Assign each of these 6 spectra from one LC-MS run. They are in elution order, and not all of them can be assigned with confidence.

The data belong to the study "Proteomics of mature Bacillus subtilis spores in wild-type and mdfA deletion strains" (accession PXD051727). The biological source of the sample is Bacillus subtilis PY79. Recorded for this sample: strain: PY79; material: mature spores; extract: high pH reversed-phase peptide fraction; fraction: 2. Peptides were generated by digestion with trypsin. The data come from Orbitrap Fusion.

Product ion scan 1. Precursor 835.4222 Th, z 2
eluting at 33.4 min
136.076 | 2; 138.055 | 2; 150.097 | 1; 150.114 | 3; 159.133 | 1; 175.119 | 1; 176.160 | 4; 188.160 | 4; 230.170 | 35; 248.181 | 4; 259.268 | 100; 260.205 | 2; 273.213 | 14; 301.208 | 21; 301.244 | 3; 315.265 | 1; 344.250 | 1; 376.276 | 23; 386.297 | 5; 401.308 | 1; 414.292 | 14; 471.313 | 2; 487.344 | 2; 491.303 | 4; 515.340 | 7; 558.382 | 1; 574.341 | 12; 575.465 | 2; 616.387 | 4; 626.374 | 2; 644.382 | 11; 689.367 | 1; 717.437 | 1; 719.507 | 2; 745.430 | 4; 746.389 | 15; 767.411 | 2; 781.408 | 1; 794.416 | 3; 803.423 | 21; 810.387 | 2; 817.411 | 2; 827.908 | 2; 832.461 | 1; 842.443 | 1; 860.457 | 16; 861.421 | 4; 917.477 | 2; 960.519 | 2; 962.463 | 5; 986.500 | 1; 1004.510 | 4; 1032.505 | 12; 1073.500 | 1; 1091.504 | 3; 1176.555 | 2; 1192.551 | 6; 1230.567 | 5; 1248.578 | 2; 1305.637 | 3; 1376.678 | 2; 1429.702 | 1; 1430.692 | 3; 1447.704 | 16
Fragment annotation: 376.276 is y1, 491.303 is y2, 810.387 is y5, 301.208 is b1, 414.292 is b2, 515.340 is b3, 644.382 is b4, 745.430 is b5, 860.457 is b6, 917.477 is b7, 1032.505 is b8, 574.341 is y3-CH4SO, 689.367 is y4-CH4SO, 746.389 is y5-CH4SO, 861.421 is y6-CH4SO, 962.463 is y7-CH4SO, 1091.504 is y8-CH4SO, 1192.551 is y9-CH4SO, 1305.637 is y10-CH4SO, 626.374 is b4-H2O, 842.443 is b6-H2O, 1230.567 is b10-CH4SO, 273.213 is a1, 386.297 is a2, 487.344 is a3, 616.387 is a4, 717.437 is a5, 832.461 is a6, 1004.510 is a8, 803.423 is precursor-CH4SO++, 230.170 is cleaved tag
ID: [TMT6plex]-ALTETDGDM[Oxidation]DK[TMT6plex], probability 99%
Theoretical neutral mass: 1668.8282 Da
Species: Bacillus subtilis
Precursor neutral mass: 1668.830 Da

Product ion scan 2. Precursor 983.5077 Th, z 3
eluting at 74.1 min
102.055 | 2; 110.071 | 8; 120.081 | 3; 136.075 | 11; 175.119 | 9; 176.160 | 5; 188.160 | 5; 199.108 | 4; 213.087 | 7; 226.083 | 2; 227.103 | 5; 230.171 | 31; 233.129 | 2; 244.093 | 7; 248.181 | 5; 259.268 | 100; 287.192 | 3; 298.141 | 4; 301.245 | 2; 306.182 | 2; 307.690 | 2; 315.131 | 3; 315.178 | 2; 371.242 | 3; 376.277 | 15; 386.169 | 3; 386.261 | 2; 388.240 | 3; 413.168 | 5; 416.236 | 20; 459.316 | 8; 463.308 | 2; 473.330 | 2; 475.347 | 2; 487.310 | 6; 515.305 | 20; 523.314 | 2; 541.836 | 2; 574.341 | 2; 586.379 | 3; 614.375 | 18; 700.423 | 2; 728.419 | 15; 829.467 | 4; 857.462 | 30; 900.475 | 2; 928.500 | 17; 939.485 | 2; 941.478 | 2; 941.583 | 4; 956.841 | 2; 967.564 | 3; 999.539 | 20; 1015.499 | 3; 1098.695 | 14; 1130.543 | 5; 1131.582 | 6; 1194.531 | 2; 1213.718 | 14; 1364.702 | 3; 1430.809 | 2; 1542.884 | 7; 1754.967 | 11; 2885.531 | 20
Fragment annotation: 175.119 is y1, 287.192 is b1, 416.236 is b2, 515.305 is b3, 614.375 is b4, 728.419 is b5, 857.462 is b6, 928.500 is b7, 999.539 is b8, 371.242 is y3-CH4SO, 1098.695 is y7-CH4SO, 1213.718 is y8-CH4SO, 1542.884 is y11-CH4SO, 1754.967 is y13-CH4SO, 388.240 is a2, 487.310 is a3, 586.379 is a4, 700.423 is a5, 829.467 is a6, 315.131 is NEA internal, 386.169 is NEAA internal, 102.055 is immonium E, 230.171 is cleaved tag
ID: [TMT6plex]-GEVVNEAAMPDLTDDQLK[TMT6plex]ELM[Oxidation]R, probability 50%; else [TMT6plex]-GEVVNEAAM[Oxidation]PDLTDDQLK[TMT6plex]ELMR, probability 40%
Species: Bacillus subtilis
Precursor neutral mass: 2947.501 Da

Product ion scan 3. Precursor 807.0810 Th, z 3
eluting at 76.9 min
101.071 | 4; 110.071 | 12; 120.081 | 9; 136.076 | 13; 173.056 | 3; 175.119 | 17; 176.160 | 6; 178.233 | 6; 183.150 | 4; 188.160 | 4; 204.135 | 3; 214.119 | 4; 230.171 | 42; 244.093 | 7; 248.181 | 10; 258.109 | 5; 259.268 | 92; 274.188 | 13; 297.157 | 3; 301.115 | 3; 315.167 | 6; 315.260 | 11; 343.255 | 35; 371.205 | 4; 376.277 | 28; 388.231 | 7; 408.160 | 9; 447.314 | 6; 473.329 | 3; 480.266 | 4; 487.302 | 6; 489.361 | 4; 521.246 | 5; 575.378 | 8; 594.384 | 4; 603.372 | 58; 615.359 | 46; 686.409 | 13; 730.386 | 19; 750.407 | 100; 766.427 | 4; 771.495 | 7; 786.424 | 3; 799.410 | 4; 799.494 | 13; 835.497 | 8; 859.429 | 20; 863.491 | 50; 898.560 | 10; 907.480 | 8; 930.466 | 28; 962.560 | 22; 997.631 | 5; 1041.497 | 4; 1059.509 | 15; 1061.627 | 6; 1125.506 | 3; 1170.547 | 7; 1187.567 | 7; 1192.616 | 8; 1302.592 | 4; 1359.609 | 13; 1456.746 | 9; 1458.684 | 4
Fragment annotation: 175.119 is y1, 274.188 is y2, 388.231 is y3, 487.302 is y4, 615.359 is y6, 343.255 is b1, 603.372 is b3, 750.407 is b4, 863.491 is b5, 962.560 is b6, 1061.627 is b7, 371.205 is y3-NH3, 1041.497 is y10-NH3, 686.409 is b4-CH4SO, 799.494 is b5-CH4SO, 898.560 is b6-CH4SO, 997.631 is b7-CH4SO, 315.260 is a1, 575.378 is a3, 835.497 is a5, 173.056 is GD internal, 214.119 is VN internal, 244.093 is DQ internal, 258.109 is QE internal, 301.115 is GDQ internal, 408.160 is PYM[Oxidation] internal, 521.246 is PYM[Oxidation]L internal, 101.071 is immonium Q, 136.076 is immonium Y, 230.171 is cleaved tag
ID: [TMT6plex]-IPYM[Oxidation]LVVGDQEAENGAVNVR, probability 90%
Theoretical neutral mass: 2418.2416 Da
Species: Bacillus subtilis
Precursor neutral mass: 2418.221 Da

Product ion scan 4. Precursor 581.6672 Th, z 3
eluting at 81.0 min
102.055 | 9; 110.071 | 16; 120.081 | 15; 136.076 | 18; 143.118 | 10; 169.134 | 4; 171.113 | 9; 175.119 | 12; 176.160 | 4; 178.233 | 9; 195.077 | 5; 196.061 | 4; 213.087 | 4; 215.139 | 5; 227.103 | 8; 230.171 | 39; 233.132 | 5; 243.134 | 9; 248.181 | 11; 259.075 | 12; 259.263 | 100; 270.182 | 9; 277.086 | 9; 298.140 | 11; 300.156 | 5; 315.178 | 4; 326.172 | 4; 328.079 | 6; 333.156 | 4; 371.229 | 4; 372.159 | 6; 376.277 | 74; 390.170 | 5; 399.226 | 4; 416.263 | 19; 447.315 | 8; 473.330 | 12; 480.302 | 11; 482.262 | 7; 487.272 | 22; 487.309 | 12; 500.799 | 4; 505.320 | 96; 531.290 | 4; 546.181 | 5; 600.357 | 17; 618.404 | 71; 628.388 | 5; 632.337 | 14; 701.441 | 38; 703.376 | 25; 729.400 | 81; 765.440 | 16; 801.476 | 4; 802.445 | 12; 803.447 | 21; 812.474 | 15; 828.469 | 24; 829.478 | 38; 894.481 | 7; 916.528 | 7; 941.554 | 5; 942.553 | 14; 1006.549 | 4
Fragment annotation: 175.119 is y1, 416.263 is y4, 531.290 is y5, 632.337 is y6, 703.376 is y7, 802.445 is y8, 487.272 is b3, 600.357 is b4, 729.400 is b5, 828.469 is b6, 941.554 is b7, 102.055 is immonium E, 230.171 is cleaved tag
ID: [TMT6plex]-EGAIEVLVATDVAAR, probability 99%
Theoretical neutral mass: 1741.9777 Da
Species: Bacillus subtilis
Precursor neutral mass: 1741.980 Da

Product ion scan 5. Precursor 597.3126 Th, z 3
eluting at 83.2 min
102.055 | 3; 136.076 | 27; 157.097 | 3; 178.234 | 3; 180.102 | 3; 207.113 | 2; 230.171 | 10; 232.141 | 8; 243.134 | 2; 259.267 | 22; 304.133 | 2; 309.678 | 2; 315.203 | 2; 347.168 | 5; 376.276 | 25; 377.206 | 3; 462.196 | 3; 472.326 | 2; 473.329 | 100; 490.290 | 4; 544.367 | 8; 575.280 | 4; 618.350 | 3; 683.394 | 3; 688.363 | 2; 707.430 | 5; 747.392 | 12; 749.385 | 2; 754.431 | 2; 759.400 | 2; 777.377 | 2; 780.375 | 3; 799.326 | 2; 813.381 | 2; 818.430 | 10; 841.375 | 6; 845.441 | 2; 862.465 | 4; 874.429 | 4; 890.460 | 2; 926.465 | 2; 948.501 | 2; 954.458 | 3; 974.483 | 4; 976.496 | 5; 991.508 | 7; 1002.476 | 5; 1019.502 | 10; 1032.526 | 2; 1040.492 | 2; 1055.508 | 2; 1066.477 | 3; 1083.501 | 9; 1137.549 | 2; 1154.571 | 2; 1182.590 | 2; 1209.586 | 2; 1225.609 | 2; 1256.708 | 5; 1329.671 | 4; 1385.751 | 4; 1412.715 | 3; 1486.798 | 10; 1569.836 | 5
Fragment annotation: 232.141 is y2, 377.206 is b1, 490.290 is b2, 618.350 is b3, 747.392 is b4, 818.430 is b5, 1032.526 is b7, 683.394 is b4-CH4SO, 754.431 is b5-CH4SO, 102.055 is immonium E, 230.171 is cleaved tag
ID: [TMT6plex]-M[Oxidation]LQEAVDALIDNGR, probability 90%
Theoretical neutral mass: 1788.9243 Da
Species: Bacillus subtilis
Precursor neutral mass: 1788.916 Da

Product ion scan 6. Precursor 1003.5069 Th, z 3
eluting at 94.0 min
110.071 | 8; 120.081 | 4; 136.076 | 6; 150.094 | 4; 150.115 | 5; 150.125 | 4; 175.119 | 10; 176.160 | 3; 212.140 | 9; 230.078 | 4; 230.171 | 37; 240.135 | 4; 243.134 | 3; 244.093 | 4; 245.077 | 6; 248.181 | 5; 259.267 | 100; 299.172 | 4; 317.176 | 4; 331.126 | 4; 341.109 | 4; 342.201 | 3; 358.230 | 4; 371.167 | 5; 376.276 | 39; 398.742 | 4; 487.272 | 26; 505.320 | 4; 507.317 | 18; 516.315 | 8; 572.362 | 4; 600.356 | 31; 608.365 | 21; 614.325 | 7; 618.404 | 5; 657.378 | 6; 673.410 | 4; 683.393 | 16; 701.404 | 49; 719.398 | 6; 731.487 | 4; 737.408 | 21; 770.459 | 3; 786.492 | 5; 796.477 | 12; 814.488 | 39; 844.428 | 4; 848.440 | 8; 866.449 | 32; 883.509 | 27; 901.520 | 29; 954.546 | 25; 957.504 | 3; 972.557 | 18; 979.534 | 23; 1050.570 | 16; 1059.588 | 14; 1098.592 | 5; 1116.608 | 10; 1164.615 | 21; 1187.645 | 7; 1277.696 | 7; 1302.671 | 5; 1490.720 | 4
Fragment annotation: 376.276 is y1, 507.317 is y2, 608.365 is y3, 737.408 is y4, 866.449 is y5, 979.534 is y6, 1050.570 is y7, 1164.615 is y8, 1277.696 is y9, 358.230 is b2, 487.272 is b3, 600.356 is b4, 701.404 is b5, 814.488 is b6, 901.520 is b7, 972.557 is b8, 1059.588 is b9, 1116.608 is b10, 1187.645 is b11, 1302.671 is b12, 719.398 is y4-H2O, 848.440 is y5-H2O, 683.393 is b5-H2O, 796.477 is b6-H2O, 883.509 is b7-H2O, 954.546 is b8-H2O, 1098.592 is b10-H2O, 572.362 is a4, 673.410 is a5, 786.492 is a6, 230.078 is ND internal, 243.134 is EI internal, 244.093 is EN internal, 245.077 is DE internal, 299.172 is ALN internal, 331.126 is SGAD internal, 230.171 is cleaved tag
ID: [TMT6plex]-GAEITISASGADENDALNALEETMK[TMT6plex], probability 99%
Theoretical neutral mass: 3007.5062 Da
Species: Bacillus subtilis
Precursor neutral mass: 3007.499 Da